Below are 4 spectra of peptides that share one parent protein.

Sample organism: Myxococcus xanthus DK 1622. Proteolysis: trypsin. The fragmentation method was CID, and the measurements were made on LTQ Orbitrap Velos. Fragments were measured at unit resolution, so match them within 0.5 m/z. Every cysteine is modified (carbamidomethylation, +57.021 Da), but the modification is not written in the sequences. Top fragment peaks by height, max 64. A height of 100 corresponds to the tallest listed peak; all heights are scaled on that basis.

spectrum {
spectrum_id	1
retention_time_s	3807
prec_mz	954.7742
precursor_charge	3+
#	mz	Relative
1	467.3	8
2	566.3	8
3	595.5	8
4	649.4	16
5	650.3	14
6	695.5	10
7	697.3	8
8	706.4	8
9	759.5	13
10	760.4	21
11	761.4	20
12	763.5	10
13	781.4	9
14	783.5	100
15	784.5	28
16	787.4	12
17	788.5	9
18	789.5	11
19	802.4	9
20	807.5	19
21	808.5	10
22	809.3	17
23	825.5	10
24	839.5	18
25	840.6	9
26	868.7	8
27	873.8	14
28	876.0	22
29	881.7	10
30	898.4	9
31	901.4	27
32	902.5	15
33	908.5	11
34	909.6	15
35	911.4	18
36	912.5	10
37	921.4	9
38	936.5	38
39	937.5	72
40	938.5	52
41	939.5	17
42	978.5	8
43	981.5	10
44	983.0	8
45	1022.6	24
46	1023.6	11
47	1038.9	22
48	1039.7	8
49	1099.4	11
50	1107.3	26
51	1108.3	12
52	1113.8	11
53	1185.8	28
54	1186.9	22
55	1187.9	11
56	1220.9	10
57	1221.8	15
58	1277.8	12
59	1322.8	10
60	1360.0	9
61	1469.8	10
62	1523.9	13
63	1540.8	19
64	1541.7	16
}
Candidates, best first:
  MLNQYHNPDNIEAHYNTTGPEIYK, probability 0.99
Peak assignments: 901.4 b7; 1107.3 y19++ or b19++; 1022.6 y9; 807.5 y7; 1540.8 b13; 839.5 b14++; 649.4 y5; 1541.7 b13 M+1; 902.5 b7 M+1; 787.4 b6; 1023.6 y9 M+1; 908.5 y8; 789.5 y7-H2O; 1469.8 b12; 981.5 y17++ or b8-NH3; 808.5 y7 M+1; 1322.8 y11; 706.4 y6; 697.3 y12++

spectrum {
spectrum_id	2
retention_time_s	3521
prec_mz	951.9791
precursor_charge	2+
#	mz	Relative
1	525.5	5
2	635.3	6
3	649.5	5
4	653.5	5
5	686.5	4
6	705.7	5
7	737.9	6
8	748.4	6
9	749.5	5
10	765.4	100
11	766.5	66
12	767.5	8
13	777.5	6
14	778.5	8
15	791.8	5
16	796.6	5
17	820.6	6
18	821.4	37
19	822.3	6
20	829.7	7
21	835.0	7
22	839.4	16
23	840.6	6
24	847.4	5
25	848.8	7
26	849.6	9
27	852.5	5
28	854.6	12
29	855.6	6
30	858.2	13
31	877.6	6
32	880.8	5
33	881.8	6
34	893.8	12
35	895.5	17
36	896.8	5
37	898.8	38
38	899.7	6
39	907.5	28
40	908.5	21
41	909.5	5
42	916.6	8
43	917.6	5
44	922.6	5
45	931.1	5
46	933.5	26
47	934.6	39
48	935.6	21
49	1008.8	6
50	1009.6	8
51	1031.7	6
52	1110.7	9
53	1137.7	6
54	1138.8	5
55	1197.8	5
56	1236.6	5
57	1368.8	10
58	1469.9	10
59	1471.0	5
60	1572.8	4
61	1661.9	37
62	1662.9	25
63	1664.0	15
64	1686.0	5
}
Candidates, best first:
  LKPGGTIVENTSGNTGMGVA, probability 0.99
Peak assignments: 1661.9 y18; 907.5 b19++; 1662.9 y18 M+1; 895.5 b9; 858.2 b18++; 1469.9 b15; 1368.8 b14; 1110.7 b11; 1009.6 b10; 748.4 b8-H2O; 877.6 b9-H2O; 1137.7 y12; 1138.8 y12 M+1; 1471.0 b15 M+1; 1197.8 b12

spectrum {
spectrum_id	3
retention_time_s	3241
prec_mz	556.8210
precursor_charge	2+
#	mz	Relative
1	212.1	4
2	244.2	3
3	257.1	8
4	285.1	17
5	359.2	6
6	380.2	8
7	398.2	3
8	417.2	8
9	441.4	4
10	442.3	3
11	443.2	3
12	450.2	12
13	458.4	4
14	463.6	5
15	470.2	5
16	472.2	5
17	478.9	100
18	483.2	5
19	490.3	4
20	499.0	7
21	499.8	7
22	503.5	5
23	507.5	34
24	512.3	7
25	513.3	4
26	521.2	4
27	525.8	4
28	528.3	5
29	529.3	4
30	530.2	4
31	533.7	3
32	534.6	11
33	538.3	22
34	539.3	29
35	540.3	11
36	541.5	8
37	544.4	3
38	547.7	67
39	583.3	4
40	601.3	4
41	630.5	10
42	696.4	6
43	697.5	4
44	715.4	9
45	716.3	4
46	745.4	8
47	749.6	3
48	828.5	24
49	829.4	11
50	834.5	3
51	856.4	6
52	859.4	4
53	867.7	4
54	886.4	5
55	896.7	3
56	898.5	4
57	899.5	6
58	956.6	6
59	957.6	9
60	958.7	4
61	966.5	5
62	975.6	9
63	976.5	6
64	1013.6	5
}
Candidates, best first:
  VGPNDATVLVK, probability 0.99
Peak assignments: 478.9 y9++; 547.7 precursor-H2O++; 507.5 y10++; 630.5 y6; 745.4 y7; 359.2 y3; 956.6 y9; 483.2 b5; 1013.6 y10; 966.5 b10; 859.4 y8; 458.4 y4

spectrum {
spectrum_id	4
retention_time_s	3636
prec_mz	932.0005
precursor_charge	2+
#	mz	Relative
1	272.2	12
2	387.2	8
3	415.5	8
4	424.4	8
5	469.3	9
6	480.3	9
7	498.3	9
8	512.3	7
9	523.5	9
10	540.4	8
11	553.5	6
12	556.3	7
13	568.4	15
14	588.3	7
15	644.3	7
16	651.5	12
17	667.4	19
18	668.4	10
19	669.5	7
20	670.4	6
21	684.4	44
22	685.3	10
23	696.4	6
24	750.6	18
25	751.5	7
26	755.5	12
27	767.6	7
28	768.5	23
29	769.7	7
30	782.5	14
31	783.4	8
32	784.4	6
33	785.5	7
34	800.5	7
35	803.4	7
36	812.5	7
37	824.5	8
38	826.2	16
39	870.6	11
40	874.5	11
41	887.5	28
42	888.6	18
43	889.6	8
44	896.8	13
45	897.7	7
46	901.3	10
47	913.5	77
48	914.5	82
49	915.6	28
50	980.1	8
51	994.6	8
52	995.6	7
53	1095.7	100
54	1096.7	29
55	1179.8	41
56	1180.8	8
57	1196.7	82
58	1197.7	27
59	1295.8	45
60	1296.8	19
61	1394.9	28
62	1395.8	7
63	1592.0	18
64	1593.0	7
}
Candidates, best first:
  LGAQVVVTPTNVPAEDPR, probability 0.99
Peak assignments: 1095.7 y10; 1196.7 y11; 1295.8 y12; 684.4 y6; 1179.8 b12; 1096.7 y10 M+1; 1394.9 y13; 1197.7 y11 M+1; 768.5 b8; 667.4 b7; 1296.8 y12 M+1; 1592.0 b16; 750.6 b8-H2O; 568.4 b6; 272.2 y2; 685.3 y6 M+1; 668.4 b7 M+1; 498.3 y4-H2O; 469.3 b5; 1180.8 b12 M+1; 540.4 a6; 387.2 y3; 1593.0 b16 M+1; 769.7 b8 M+1; 1395.8 y13 M+1

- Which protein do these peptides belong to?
  Cystathionine beta-synthase (MXAN_2041, Q1DAQ3).

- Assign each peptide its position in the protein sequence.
  VGPNDATVLVK (23-33), LKPGGTIVENTSGNTGMGVA (61-80), LGAQVVVTPTNVPAEDPR (109-126), MLNQYHNPDNIEAHYNTTGPEIYK (144-167).

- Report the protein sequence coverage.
  Together they cover 73 out of 455 residues (16%).